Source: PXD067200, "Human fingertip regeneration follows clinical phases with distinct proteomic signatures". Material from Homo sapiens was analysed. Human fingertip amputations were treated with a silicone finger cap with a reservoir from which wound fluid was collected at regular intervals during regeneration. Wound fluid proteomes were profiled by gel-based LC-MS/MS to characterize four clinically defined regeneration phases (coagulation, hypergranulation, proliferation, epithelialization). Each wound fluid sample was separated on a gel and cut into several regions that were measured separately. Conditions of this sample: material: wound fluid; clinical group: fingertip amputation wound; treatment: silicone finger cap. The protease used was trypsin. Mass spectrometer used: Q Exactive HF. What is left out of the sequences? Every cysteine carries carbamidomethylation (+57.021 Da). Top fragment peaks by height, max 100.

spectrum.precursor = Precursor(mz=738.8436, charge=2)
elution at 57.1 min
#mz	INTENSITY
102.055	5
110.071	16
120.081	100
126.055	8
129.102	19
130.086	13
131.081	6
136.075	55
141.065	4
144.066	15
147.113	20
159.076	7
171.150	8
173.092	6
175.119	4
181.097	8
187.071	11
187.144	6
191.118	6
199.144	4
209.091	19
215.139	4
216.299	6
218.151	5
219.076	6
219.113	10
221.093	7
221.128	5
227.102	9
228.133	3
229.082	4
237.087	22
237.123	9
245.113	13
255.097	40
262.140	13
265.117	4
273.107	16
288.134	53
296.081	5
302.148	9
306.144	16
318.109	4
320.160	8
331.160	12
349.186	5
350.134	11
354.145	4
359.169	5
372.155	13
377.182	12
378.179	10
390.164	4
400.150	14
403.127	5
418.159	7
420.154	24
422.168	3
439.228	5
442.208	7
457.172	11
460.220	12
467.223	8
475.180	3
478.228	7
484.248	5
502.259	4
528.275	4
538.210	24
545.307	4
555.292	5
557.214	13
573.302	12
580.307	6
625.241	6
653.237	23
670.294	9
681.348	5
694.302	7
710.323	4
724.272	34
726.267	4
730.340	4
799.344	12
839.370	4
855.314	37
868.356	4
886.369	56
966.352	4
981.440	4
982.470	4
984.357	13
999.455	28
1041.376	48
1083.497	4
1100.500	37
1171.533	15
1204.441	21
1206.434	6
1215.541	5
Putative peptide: GTFAALS(fo)ELHCDK (confidence 0.80)
Ions assigned:
102.055 → imm. E
110.071 → imm. H
120.081 → imm. F
129.102 → y1-H2O
130.086 → y1-NH3
131.081 → a2
141.065 → b2-H2O
147.113 → y1
159.076 → b2
245.113 → y2-NH3
262.140 → y2
288.134 → b3-H2O
302.148 → TFA-H2O internal
306.144 → b3
320.160 → TFA internal
349.186 → a4
359.169 → b4-H2O
377.182 → b4
422.168 → y3
710.323 → y12++
1100.500 → y9
1171.533 → y10
1215.541 → b11